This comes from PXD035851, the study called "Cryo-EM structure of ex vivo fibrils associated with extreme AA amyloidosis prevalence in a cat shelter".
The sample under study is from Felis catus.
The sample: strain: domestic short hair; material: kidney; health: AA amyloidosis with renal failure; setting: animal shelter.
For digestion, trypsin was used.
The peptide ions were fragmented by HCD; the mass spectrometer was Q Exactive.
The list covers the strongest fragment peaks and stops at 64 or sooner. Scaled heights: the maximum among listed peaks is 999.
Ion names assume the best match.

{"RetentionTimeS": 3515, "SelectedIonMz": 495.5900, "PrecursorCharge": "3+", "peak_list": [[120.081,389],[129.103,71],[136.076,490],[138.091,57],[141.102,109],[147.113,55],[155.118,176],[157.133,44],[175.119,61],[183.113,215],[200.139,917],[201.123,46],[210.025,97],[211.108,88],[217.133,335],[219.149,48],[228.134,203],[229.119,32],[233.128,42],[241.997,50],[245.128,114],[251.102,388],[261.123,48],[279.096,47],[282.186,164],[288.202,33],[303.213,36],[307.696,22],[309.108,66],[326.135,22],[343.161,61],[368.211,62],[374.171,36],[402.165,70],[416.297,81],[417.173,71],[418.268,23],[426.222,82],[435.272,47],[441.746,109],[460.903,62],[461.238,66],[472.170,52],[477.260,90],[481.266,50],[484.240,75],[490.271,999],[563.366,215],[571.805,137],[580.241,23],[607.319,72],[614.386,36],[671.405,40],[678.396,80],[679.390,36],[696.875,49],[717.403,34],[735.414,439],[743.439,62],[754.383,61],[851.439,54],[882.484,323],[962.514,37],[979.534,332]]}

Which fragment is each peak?
147.113 = y1; 303.213 = y2; 416.297 = y3; 563.366 = y4; 282.186 = y4^2+; 678.396 = y5; 735.414 = y6; 368.211 = y6^2+; 882.484 = y7; 441.746 = y7^2+; 979.534 = y8; 490.271 = y8^2+; 571.805 = y9^2+; 228.134 = b2; 343.161 = b3; 129.103 = y1-18; 717.403 = y6-18; 962.514 = y8-17; 481.266 = y8-18^2+; 211.108 = b2-17; 326.135 = b3-17; 200.139 = a2; 201.123 = int(LD-28); 217.133 = int(PF-28); 229.119 = int(LD); 233.128 = int(YP-28); 245.128 = int(PF); 251.102 = int(DY-28); 261.123 = int(YP); 279.096 = int(DY); 417.173 = int(PFGD); 120.081 = immonium F; 136.076 = immonium Y

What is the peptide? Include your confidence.
NLDYPFGDFLRK (prob. 99%)